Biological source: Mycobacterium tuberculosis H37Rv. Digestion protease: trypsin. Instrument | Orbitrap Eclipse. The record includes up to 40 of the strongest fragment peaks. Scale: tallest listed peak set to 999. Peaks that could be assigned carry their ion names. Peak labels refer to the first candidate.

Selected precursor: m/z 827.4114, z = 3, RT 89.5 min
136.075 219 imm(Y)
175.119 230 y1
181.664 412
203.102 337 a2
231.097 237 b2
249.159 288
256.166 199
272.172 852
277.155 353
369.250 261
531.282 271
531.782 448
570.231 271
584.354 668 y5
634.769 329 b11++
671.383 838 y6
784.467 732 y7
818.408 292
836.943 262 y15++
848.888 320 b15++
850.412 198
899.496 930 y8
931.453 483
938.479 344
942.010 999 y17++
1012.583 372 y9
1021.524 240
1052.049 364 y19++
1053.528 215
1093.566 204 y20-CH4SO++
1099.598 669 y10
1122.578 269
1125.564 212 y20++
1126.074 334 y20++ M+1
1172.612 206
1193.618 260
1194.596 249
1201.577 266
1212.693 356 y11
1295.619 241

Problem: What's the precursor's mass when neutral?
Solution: The neutral mass is 2479.212 Da, from (m/z − 1.00728) × 3.

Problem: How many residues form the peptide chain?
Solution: It contains 22 residues.

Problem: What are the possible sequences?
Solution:
* TEM(+15.99)GYPLHGHELSLDISPLQAR | 99%